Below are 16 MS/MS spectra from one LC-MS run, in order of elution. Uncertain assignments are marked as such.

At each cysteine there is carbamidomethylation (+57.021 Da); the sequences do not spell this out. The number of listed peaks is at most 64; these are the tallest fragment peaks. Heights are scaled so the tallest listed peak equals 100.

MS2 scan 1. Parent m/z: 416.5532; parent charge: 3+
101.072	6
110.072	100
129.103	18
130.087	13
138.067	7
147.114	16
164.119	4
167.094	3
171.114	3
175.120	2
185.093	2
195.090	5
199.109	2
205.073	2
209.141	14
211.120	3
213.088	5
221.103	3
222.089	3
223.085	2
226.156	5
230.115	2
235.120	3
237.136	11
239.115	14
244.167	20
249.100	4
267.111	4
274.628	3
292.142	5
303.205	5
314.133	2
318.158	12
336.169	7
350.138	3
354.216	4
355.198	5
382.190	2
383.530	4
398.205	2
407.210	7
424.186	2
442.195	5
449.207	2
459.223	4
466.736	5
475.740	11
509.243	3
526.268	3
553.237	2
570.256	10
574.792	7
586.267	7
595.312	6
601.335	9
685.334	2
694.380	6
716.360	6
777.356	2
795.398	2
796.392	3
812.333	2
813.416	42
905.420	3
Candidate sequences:
1. VPTHPDTQQPK (99%)
Precursor mass error: +5.7 ppm
Protein's organism: Candida albicans
Residues the ladder does not order: T7-Q9
Fragment assignments: 110.072 is immonium H; 813.416 is y(7)+; 244.167 is y(2)+; 129.103 is y(1)-H2O+; 147.114 is y(1)+; 239.115 is internal TH; 130.087 is y(1)-NH3+; 318.158 is internal PTH-H2O; 475.740 is y(8)++; 570.256 is internal PDTQQ; 601.335 is y(5)+; 336.169 is internal PTH; 407.210 is y(7)++; 574.792 is y(10)++; 716.360 is y(6)+; 101.072 is immonium Q; 226.156 is y(2)-H2O+; 355.198 is y(3)-NH3+; 442.195 is internal PDTQ; 466.736 is y(8)-H2O++; 213.088 is internal PD; 383.530 is y(10)+++; 354.216 is y(3)-H2O+; 171.114 is internal PT-CO; 235.120 is internal HP; 796.392 is y(7)-NH3+; 221.103 is internal TH-H2O; 211.120 is internal TH-CO; 526.268 is y(9)++; 185.093 is internal PD-CO; 230.115 is internal TQ; 398.205 is y(7)-H2O++; 199.109 is internal PT; 795.398 is y(7)-H2O+

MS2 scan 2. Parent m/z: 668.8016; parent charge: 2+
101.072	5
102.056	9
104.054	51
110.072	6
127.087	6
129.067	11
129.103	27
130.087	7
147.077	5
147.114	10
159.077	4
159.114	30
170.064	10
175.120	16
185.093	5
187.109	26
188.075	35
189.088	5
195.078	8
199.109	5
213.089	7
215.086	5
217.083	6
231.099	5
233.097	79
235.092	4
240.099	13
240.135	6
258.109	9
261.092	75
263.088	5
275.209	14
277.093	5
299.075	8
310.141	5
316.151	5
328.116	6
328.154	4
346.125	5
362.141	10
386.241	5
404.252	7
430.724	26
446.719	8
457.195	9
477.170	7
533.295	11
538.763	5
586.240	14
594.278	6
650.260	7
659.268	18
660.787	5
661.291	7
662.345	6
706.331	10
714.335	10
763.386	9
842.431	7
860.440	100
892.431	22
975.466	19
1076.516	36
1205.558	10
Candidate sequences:
1. METDPTEEEKK (99%)
Precursor mass error: +1.7 ppm
Protein's organism: Candida albicans
Residues the ladder does not order: none
Fragment assignments: 860.440 is y(7)+; 233.097 is a(2)+; 261.092 is b(2)+; 104.054 is immonium M; 1076.516 is y(9)+; 129.103 is y(1)-H2O+; 430.724 is y(7)++; 975.466 is y(8)+; 275.209 is y(2)+; 586.240 is internal PTEEE; 533.295 is y(4)+; 147.114 is y(1)+; 362.141 is b(3)+; 1205.558 is y(10)+; 714.335 is internal PTEEEK; 457.195 is internal PTEE; 763.386 is y(6)+; 102.056 is immonium E; 477.170 is b(4)+; 213.089 is internal DP; 842.431 is y(7)-H2O+; 130.087 is y(1)-NH3+; 404.252 is y(3)+; 662.345 is y(5)+; 217.083 is internal TD; 328.116 is internal ETD-H2O; 594.278 is y(10)-H2O++; 231.099 is internal ET; 185.093 is internal DP-CO; 189.088 is internal TD-CO; 538.763 is y(9)++; 310.141 is internal PTE-H2O; 199.109 is internal PT; 386.241 is y(3)-H2O+; 346.125 is internal ETD; 328.154 is internal PTE

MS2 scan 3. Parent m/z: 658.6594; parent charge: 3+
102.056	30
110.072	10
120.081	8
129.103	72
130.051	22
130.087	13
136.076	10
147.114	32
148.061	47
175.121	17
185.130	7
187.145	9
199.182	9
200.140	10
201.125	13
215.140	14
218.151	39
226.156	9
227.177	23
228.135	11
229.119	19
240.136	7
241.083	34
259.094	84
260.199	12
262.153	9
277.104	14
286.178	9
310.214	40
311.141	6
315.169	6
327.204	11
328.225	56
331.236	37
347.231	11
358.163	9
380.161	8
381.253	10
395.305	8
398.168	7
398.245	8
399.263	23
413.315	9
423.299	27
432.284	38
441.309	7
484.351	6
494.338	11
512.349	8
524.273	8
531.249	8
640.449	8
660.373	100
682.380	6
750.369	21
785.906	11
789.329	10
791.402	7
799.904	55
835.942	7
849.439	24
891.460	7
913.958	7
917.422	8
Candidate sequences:
1. KGETDEEKPKVEEVVEE (99%)
Precursor mass error: +4.4 ppm
Protein's organism: Candida albicans
Residues the ladder does not order: K1-E3, T4-D5, P9-E13
Fragment assignments: 259.094 is y(2)-H2O+; 799.904 is b(14)++; 148.061 is y(1)+; 102.056 is immonium E; 849.439 is b(15)++; 130.051 is y(1)-H2O+; 750.369 is b(13)++; 277.104 is y(2)+; 789.329 is b(7)+; 358.163 is y(3)-H2O+; 917.422 is b(8)+; 531.249 is b(5)+; 913.958 is b(16)++; 682.380 is internal PKVEEV; 315.169 is b(3)+

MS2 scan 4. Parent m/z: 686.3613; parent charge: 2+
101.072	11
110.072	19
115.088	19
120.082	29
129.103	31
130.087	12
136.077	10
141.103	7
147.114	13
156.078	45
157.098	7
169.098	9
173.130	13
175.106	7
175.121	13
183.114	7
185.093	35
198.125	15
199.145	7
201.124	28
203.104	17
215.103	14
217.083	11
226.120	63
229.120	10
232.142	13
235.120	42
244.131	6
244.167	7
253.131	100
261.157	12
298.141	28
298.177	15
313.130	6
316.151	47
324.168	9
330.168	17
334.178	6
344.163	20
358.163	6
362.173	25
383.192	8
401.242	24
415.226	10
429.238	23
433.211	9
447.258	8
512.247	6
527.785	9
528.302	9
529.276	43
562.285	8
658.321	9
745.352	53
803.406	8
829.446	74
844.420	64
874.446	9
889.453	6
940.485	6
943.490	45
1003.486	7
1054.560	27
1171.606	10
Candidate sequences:
1. VTDIVVSEPAEGR (99%)
Precursor mass error: +2.8 ppm
Protein's organism: Candida albicans
Residues the ladder does not order: V1-T2, P9-E11
Fragment assignments: 844.420 is y(8)+; 745.352 is y(7)+; 316.151 is b(3)+; 943.490 is y(9)+; 529.276 is y(5)+; 298.141 is b(3)-H2O+; 201.124 is b(2)+; 401.242 is a(4)+; 429.238 is b(4)+; 344.163 is y(3)-NH3+; 330.168 is internal TDI; 173.130 is a(2)+; 175.121 is y(1)+; 232.142 is y(2)+; 1171.606 is y(11)+; 658.321 is y(6)+; 528.302 is b(5)+; 183.114 is b(2)-H2O+; 512.247 is y(5)-NH3+
Probable second peptide in the scan: TTLPQPAVDSVNK (2+), giving 147.114 is y(1)+; 203.104 is b(2)+; 261.157 is y(2)+; 447.258 is y(4)+; 562.285 is y(5)+; 829.446 is y(8)+; 1054.560 is y(10)+

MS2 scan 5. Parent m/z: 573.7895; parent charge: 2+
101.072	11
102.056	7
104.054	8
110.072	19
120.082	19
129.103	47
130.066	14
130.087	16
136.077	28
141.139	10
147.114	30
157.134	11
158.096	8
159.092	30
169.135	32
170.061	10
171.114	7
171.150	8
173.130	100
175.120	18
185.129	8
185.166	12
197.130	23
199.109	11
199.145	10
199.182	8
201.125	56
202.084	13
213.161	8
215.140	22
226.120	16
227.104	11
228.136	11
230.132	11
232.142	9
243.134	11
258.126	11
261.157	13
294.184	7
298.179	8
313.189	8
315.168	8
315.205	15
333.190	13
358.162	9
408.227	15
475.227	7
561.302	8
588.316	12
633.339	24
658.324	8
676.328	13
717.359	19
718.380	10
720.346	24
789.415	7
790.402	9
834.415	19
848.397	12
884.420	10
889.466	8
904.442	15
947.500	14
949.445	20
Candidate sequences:
1. LEDIDLDTGR (90%)
Precursor mass error: +7.0 ppm
Protein's organism: Candida albicans
Residues the ladder does not order: L1-E2, L6-D7
Fragment assignments: 215.140 is a(2)+; 175.120 is y(1)+; 904.442 is y(8)+; 676.328 is y(6)+; 333.190 is y(3)+; 243.134 is b(2)+; 358.162 is b(3)+; 232.142 is y(2)+; 561.302 is y(5)+; 658.324 is y(6)-H2O+; 158.096 is y(1)-NH3+; 102.056 is immonium E; 789.415 is y(7)+

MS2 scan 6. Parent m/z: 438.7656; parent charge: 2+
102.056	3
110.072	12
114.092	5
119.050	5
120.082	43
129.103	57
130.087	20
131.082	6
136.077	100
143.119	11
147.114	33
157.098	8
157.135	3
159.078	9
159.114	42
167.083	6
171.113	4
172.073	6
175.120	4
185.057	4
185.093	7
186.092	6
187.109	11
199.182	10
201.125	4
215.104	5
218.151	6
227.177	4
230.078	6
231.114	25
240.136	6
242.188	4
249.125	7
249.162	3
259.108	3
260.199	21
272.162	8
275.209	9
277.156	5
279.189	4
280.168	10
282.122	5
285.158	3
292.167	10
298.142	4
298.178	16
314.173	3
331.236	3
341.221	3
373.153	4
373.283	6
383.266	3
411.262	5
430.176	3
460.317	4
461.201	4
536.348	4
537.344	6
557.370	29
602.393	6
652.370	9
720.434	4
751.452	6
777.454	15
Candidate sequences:
1. VGYPSLLK (99%)
Precursor mass error: +5.7 ppm
Protein's organism: Candida albicans
Residues the ladder does not order: none
Fragment assignments: 136.077 is immonium Y; 129.103 is a(2)+; 147.114 is y(1)+; 557.370 is y(5)+; 260.199 is y(2)+; 130.087 is y(1)-NH3+; 298.178 is internal PSL; 777.454 is y(7)+; 199.182 is internal LL-CO; 280.168 is internal PSL-H2O; 292.167 is a(3)+; 157.098 is b(2)+; 185.093 is internal PS; 373.283 is y(3)+; 167.083 is internal PS-H2O; 411.262 is internal PSLL; 201.125 is internal SL; 460.317 is y(4)+; 279.189 is y(5)++; 720.434 is y(6)+; 242.188 is y(2)-H2O+; 227.177 is internal LL

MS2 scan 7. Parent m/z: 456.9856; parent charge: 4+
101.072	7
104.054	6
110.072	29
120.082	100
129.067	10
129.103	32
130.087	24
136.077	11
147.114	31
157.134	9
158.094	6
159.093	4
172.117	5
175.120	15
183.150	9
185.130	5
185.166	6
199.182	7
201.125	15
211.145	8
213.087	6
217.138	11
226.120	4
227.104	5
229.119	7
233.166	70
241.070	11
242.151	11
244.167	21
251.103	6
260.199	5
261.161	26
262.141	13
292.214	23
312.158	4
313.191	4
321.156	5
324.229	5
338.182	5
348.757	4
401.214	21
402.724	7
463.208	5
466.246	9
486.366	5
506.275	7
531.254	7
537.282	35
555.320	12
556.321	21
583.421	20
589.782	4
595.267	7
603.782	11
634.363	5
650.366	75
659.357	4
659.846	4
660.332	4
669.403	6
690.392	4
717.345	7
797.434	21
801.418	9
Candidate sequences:
1. QQNHFWRPEINLDK (60%)
Fragment assignments: 120.082 is immonium F; 129.103 is y(1)-H2O+; 147.114 is y(1)+; 110.072 is immonium H; 130.087 is y(1)-NH3+; 262.141 is y(2)+; 603.782 is b(9)-NH3++; 717.345 is b(11)-NH3++; 101.072 is a(1)+; 659.357 is y(10)++; 159.093 is immonium W

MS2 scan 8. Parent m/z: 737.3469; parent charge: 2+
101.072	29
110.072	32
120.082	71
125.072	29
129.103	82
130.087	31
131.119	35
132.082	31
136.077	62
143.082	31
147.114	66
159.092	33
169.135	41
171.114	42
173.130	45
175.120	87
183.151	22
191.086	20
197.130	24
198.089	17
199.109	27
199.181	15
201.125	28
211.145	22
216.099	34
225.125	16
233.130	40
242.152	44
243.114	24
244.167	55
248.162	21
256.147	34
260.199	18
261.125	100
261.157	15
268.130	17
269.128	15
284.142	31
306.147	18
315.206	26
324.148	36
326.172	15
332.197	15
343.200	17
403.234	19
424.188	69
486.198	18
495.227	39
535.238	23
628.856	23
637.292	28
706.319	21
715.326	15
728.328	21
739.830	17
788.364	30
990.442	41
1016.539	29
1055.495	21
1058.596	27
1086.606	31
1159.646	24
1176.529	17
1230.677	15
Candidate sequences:
1. SLPWSDGPVGDDTK (99%)
Precursor mass error: +0.6 ppm
Protein's organism: Candida albicans
Residues the ladder does not order: S1-L2, S5-V9, G10-D12
Fragment assignments: 129.103 is y(1)-H2O+; 147.114 is y(1)+; 173.130 is a(2)+; 990.442 is y(10)+; 159.092 is immonium W; 130.087 is y(1)-NH3+; 201.125 is b(2)+; 637.292 is y(12)++; 535.238 is y(5)+; 248.162 is y(2)+; 1176.529 is y(11)+

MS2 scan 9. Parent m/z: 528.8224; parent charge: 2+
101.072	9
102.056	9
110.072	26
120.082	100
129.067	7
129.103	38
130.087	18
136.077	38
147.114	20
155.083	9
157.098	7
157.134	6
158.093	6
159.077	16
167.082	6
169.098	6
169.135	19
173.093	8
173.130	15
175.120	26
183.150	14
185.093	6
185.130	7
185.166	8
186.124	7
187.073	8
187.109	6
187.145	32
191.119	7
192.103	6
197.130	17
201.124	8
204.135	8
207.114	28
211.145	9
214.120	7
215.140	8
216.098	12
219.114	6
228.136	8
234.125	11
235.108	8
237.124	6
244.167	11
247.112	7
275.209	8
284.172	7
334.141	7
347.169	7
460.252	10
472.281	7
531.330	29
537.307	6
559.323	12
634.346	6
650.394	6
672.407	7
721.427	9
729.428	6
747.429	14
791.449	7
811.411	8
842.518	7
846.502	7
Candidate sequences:
1. IPVLTEISGK (90%)
Precursor mass error: +7.2 ppm
Protein's organism: Candida albicans
Residues the ladder does not order: T5-S8
Fragment assignments: 129.103 is y(1)-H2O+; 147.114 is y(1)+; 130.087 is y(1)-NH3+; 747.429 is y(7)+; 183.150 is a(2)+; 102.056 is immonium E; 211.145 is b(2)+; 204.135 is y(2)+; 472.281 is y(9)++; 846.502 is y(8)+; 186.124 is y(2)-H2O+; 634.346 is y(6)+; 187.109 is y(2)-NH3+

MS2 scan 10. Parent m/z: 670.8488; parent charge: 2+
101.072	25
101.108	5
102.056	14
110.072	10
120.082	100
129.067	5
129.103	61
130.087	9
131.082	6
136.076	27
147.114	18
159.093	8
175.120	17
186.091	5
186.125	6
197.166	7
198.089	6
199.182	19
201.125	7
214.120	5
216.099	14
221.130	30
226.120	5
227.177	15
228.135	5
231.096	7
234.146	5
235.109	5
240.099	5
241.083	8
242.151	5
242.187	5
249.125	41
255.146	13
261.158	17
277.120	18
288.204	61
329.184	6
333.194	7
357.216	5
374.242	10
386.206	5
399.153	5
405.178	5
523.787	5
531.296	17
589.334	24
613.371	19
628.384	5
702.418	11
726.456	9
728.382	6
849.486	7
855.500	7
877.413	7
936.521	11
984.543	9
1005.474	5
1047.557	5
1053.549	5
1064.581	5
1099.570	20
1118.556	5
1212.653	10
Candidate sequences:
1. FEQSFISQLNK (99%)
Precursor mass error: +4.3 ppm
Protein's organism: Candida albicans
Residues the ladder does not order: F1-E2, S7-Q8
Fragment assignments: 120.082 is immonium F; 129.103 is y(1)-H2O+; 249.125 is a(2)+; 101.072 is immonium Q; 589.334 is y(5)+; 147.114 is y(1)+; 277.120 is b(2)+; 261.158 is y(2)+; 102.056 is immonium E; 936.521 is y(8)+; 702.418 is y(6)+; 374.242 is y(3)+; 130.087 is y(1)-NH3+; 849.486 is y(7)+; 329.184 is internal ISQ; 1047.557 is y(9)-NH3+; 357.216 is y(3)-NH3+; 1064.581 is y(9)+; 405.178 is b(3)+; 523.787 is y(9)-H2O++; 101.108 is immonium K
Probable second peptide in the scan: KLDEELPIDLR (2+), giving 175.120 is y(1)+; 242.187 is b(2)+; 288.204 is y(2)+; 613.371 is y(5)+; 726.456 is y(6)+; 728.382 is b(6)+; 855.500 is y(7)+; 984.543 is y(8)+; 1053.549 is b(9)+; 1099.570 is y(9)+; 1212.653 is y(10)+

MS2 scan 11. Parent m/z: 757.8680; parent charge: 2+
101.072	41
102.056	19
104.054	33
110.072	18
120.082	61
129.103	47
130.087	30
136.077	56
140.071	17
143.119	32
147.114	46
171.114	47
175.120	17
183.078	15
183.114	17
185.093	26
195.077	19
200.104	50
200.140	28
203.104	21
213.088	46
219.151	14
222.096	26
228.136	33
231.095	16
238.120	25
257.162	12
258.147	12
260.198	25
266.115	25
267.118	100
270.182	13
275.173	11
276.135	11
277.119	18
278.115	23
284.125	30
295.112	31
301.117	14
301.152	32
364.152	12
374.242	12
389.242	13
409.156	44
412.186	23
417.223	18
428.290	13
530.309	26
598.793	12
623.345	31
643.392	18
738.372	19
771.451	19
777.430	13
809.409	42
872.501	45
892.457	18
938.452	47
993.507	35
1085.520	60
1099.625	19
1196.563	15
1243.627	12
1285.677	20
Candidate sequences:
1. MYNLTDFQQVQK (90%)
Precursor mass error: -1.4 ppm
Protein's organism: Candida albicans
Residues the ladder does not order: M1-Y2, F7-Q9
Fragment assignments: 267.118 is a(2)+; 120.082 is immonium F; 136.077 is immonium Y; 129.103 is y(1)-H2O+; 147.114 is y(1)+; 409.156 is b(3)+; 101.072 is immonium Q; 993.507 is y(8)+; 104.054 is immonium M; 295.112 is b(2)+; 130.087 is y(1)-NH3+; 892.457 is y(7)+; 777.430 is y(6)+; 374.242 is y(3)+; 257.162 is y(2)-H2O+; 258.147 is y(2)-NH3+; 364.152 is internal TDF; 275.173 is y(2)+
Probable second peptide in the scan: ETAQFEADSFELK (2+), giving 260.198 is y(2)+; 389.242 is y(3)+; 623.345 is y(5)+; 738.372 is y(6)+; 809.409 is y(7)+; 938.452 is y(8)+; 1085.520 is y(9)+

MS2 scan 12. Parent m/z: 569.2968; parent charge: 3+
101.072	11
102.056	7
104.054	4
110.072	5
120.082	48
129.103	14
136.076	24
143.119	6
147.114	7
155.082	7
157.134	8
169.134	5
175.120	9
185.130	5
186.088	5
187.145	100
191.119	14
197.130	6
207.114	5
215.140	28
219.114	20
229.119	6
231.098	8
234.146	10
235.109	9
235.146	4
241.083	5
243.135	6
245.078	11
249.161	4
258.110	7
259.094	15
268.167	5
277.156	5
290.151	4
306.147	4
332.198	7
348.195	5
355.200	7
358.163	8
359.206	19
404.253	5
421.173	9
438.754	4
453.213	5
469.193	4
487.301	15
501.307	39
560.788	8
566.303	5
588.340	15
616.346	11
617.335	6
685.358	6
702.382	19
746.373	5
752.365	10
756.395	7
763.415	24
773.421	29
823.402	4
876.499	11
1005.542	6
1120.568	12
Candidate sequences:
1. TLEEIDEIFEKPSR (99%)
Precursor mass error: +6.8 ppm
Residues the ladder does not order: T1-L2, P12-S13
Fragment assignments: 187.145 is a(2)+; 120.082 is immonium F; 215.140 is b(2)+; 763.415 is y(6)+; 359.206 is y(3)+; 259.094 is internal EE; 487.301 is y(4)+; 1120.568 is y(9)+; 616.346 is y(5)+; 245.078 is internal DE; 876.499 is y(7)+; 175.120 is y(1)+; 358.163 is internal EID; 231.098 is internal EE-CO; 560.788 is y(9)++; 102.056 is immonium E; 355.200 is internal EKP; 197.130 is b(2)-H2O+; 617.335 is y(10)++; 1005.542 is y(8)+; 243.135 is internal LE; 229.119 is internal ID; 746.373 is y(12)++; 241.083 is internal EE-H2O; 438.754 is y(7)++

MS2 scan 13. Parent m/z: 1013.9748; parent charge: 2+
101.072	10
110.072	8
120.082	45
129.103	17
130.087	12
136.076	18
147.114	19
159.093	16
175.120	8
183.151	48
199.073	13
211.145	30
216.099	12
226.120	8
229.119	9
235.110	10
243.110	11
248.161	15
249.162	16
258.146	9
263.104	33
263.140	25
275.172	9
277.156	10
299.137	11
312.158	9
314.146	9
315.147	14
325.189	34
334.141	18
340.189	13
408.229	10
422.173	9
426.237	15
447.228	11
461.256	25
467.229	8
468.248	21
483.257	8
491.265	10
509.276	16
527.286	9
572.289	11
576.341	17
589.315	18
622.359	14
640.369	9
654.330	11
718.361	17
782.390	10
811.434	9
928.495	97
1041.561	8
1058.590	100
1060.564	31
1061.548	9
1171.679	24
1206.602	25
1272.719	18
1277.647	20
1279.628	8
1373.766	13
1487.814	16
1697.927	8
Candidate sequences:
1. FDASSNQAFMPLEQWQK (99%)
Precursor mass error: +4.7 ppm
Protein's organism: Candida albicans
Residues the ladder does not order: F1-D2, S4-Q7, F9-M10, P11-L12
Fragment assignments: 928.495 is y(7)+; 120.082 is immonium F; 263.104 is b(2)+; 461.256 is y(3)+; 1206.602 is y(9)+; 468.248 is internal PLEQ; 1277.647 is y(10)+; 147.114 is y(1)+; 334.141 is b(3)+; 589.315 is y(4)+; 129.103 is y(1)-H2O+; 718.361 is y(5)+; 159.093 is immonium W; 340.189 is internal PLE; 130.087 is y(1)-NH3+; 654.330 is internal PLEQW; 572.289 is y(4)-NH3+; 235.110 is a(2)+; 101.072 is immonium Q; 782.390 is internal PLEQWQ; 275.172 is y(2)+; 314.146 is internal NQA; 258.146 is y(2)-NH3+
Probable second peptide in the scan: ESIPINTTLPSNALSQITK (2+), giving 248.161 is y(2)+; 576.341 is y(5)+; 1058.590 is y(10)+; 1171.679 is y(11)+; 1272.719 is y(12)+; 1373.766 is y(13)+; 1487.814 is y(14)+

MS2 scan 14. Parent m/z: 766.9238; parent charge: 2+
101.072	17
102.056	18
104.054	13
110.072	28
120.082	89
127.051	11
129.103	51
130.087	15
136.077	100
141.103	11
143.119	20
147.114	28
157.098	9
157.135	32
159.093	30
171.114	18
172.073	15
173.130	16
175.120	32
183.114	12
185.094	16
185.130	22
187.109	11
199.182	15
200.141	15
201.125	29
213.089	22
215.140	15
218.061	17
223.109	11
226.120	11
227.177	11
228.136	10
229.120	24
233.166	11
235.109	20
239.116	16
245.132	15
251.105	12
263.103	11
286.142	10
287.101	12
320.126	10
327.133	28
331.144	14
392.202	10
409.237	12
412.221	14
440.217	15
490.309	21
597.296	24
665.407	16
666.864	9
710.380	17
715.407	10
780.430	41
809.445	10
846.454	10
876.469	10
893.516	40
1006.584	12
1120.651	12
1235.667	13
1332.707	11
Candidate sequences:
1. ISPDNLIDILTYR (99%)
Precursor mass error: +5.5 ppm
Protein's organism: Candida albicans
Residues the ladder does not order: I9-Y12
Fragment assignments: 136.077 is immonium Y; 780.430 is y(6)+; 893.516 is y(7)+; 175.120 is y(1)+; 201.125 is b(2)+; 327.133 is internal PDN; 710.380 is y(12)++; 665.407 is y(5)+; 173.130 is a(2)+; 440.217 is internal PDNL; 1235.667 is y(10)+; 1120.651 is y(9)+; 1006.584 is y(8)+; 183.114 is b(2)-H2O+; 1332.707 is y(11)+; 666.864 is y(11)++

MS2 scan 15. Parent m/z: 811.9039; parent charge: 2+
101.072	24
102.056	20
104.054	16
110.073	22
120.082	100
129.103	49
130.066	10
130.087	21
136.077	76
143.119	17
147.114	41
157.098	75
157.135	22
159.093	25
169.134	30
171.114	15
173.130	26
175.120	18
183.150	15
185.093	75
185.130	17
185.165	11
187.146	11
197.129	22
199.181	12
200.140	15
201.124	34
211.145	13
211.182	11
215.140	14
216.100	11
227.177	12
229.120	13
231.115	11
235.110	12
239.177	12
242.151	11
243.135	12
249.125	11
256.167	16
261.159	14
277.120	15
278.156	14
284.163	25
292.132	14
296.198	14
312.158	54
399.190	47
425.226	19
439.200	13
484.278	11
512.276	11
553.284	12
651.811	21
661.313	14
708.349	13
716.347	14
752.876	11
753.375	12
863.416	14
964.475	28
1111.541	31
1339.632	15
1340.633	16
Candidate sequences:
1. SPVDLFTFYQFMK (99%)
Precursor mass error: +5.0 ppm
Protein's organism: Candida albicans
Residues the ladder does not order: S1-P2
Fragment assignments: 120.082 is immonium F; 136.077 is immonium Y; 185.093 is b(2)+; 157.098 is a(2)+; 312.158 is internal PVD; 129.103 is y(1)-H2O+; 399.190 is b(4)+; 147.114 is y(1)+; 201.124 is internal DL-CO; 1111.541 is y(8)+; 169.134 is internal PV-CO; 964.475 is y(7)+; 284.163 is b(3)+; 101.072 is immonium Q; 197.129 is internal PV; 130.087 is y(1)-NH3+; 425.226 is y(3)+; 104.054 is immonium M; 1340.633 is y(10)+ M+1; 256.167 is a(3)+; 1339.632 is y(10)+; 278.156 is y(2)+; 716.347 is y(5)+; 261.159 is internal LF; 292.132 is internal YQ; 661.313 is y(10)-H2O++; 863.416 is y(6)+; 229.120 is internal DL; 439.200 is internal FYQ; 553.284 is y(4)+; 484.278 is a(5)+; 249.125 is internal FT; 231.115 is internal FT-H2O; 512.276 is b(5)+

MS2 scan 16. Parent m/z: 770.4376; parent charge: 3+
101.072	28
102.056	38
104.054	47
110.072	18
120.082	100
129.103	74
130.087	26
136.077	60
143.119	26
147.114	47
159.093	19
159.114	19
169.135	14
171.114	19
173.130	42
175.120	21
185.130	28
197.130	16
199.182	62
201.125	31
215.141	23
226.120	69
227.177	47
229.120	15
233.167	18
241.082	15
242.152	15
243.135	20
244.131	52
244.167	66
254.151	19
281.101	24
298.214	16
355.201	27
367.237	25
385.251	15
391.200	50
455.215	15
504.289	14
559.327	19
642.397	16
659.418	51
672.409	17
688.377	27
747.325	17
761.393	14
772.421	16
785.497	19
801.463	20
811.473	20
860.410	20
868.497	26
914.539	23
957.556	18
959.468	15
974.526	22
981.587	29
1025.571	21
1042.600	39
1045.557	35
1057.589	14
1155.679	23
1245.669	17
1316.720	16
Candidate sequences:
1. (pyro)-QYKPVLVGLIEEGVLALMEPK (90%)
Precursor mass error: +6.8 ppm
Protein's organism: Candida albicans
Residues the ladder does not order: Q1-V7, I10-E12, G13-V14, A16-E19
Fragment assignments: 129.103 is y(1)-H2O+; 244.167 is y(2)+; 136.077 is immonium Y; 147.114 is y(1)+; 104.054 is immonium M; 102.056 is immonium E; 981.587 is b(9)+; 101.072 is immonium Q; 355.201 is y(3)-H2O+; 688.377 is y(6)+; 868.497 is b(8)+; 130.087 is y(1)-NH3+; 811.473 is b(7)+; 801.463 is y(7)+; 957.556 is y(9)+; 298.214 is internal LAL

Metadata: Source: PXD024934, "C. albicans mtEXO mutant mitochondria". Biological source: Candida albicans. Conditions of this sample: material: isolated mitochondria; extract: FASP trypsin digest. The peptides result from digestion with trypsin. Fragment spectra were generated by HCD and measured on LTQ Orbitrap Elite.